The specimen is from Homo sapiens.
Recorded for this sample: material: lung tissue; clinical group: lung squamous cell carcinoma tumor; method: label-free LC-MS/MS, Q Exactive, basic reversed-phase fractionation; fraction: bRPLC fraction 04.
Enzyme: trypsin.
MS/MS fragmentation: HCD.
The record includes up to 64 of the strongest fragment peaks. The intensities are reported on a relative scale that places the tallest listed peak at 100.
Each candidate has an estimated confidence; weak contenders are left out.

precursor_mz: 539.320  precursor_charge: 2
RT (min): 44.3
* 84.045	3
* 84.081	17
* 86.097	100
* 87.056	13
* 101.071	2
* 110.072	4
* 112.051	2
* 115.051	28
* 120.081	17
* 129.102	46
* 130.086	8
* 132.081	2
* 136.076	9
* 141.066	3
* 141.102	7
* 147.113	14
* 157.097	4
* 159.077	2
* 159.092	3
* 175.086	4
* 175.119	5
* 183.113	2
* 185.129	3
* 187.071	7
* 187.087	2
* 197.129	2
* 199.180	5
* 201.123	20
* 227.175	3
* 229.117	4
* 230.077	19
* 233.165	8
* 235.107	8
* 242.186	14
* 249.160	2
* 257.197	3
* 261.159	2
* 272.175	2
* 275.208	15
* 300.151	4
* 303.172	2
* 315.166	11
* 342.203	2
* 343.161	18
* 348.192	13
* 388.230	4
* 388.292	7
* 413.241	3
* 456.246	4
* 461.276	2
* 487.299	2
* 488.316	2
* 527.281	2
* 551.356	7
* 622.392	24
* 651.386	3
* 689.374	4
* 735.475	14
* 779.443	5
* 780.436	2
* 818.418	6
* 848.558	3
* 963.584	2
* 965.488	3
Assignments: 147.113: y1 | 275.208: y2 | 388.292: y3 | 551.356: y4 | 622.392: y5 | 735.475: y6 | 848.558: y7 | 963.584: y8 | 115.051: b1 | 230.077: b2 | 343.161: b3 | 456.246: b4 | 527.281: b5 | 129.102: y1-H2O | 130.086: y1-NH3 | 257.197: y2-H2O | 87.056: a1 | 315.166: a3 | 185.129: internal IA | 199.180: internal LI-CO | 201.123: internal DL-CO | 227.175: internal LI | 229.117: internal DL | 235.107: internal AY | 242.186: internal LK | 342.203: internal DLI | 348.192: internal IAY | 413.241: internal DLIA | 461.276: internal LIAY | 84.081: imm. K-NH3 | 86.097: imm. L/I | 136.076: imm. Y
ID: [Carbamyl]-ADLIAYLKK
P(correct): 0.99
Not ruled out: none
Elemental formula: C50H84N12O14
Theoretical neutral mass: 1076.6230 Da
Share of listed intensity explained: 78%
Protein: Cytochrome c (CYCS, P99999)
Protein positions: 93-101
Organism: Homo sapiens